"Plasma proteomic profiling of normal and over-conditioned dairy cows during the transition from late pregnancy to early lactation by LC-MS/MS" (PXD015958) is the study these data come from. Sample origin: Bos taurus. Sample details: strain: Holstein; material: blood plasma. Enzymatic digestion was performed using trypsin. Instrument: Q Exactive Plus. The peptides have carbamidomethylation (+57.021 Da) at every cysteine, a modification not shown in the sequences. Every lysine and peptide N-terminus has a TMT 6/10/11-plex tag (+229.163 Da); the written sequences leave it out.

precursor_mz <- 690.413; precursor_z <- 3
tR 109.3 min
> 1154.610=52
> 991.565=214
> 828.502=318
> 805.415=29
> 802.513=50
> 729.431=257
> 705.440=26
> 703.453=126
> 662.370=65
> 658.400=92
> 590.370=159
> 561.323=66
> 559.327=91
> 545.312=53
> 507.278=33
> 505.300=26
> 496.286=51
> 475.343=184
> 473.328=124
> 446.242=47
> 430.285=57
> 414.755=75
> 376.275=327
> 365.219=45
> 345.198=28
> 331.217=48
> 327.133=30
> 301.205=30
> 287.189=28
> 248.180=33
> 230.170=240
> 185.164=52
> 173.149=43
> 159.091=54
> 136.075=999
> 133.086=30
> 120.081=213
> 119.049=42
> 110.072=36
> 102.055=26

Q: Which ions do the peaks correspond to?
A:
  376.275 y1
  475.343 y2
  590.370 y3
  703.453 y4
  545.312 b3
  658.400 b4
  729.431 b5
  828.502 b6
  991.565 b7
  430.285 a2
  327.133 internal-YY
  102.055 E immonium
  136.075 Y immonium
  230.170 tag ion

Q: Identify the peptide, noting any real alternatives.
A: VESIAVYYLVLDVK [99%]

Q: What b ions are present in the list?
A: b3, b4, b5, b6 and b7.

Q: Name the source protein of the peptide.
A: Histidine-rich glycoprotein (BTHRG, Q9BGU1), residues 64 to 77; it is shared, with other genes numbering 2.